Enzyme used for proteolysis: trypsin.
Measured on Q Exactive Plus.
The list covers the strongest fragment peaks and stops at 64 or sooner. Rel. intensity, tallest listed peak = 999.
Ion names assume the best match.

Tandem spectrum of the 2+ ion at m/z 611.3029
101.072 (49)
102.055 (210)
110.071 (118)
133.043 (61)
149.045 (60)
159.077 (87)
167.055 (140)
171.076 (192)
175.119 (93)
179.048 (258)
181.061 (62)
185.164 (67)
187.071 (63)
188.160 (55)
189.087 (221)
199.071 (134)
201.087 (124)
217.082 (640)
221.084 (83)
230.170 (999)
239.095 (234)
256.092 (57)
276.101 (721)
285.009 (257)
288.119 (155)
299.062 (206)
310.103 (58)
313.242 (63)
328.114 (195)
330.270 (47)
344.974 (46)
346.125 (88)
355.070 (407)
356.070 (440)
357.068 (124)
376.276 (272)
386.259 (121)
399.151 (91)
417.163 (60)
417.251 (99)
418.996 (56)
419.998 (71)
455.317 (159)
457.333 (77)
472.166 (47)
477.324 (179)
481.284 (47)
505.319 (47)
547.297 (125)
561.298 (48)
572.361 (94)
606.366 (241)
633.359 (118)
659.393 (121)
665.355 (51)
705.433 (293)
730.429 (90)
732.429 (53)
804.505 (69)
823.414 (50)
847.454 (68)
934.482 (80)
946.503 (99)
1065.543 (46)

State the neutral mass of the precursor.
1220.591 Da, where the mass equals 2 times (m/z − 1.00728).

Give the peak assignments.
y1 +C(+57.02) at 179.05, y2 +P at 276.10, y3 +K(+229.16) at 633.36, y4 +V at 732.43, y5 +D at 847.45, y6 +S at 934.48, b2 +TD at 217.08, b3 +A at 288.12, b7 at 946.50, b2-H2O at 199.07, b5-H2O at 472.17, a2 at 189.09, internal DVK(+229.16) at 572.36, internal SDVK(+229.16) at 659.39, immonium C(cam) at 133.04, tag ion at 230.17

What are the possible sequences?
  TDASDVK(+229.16)PC(+57.02) (99%)

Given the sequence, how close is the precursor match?
Against the calculated m/z of 611.3028, the error is +0.2 ppm.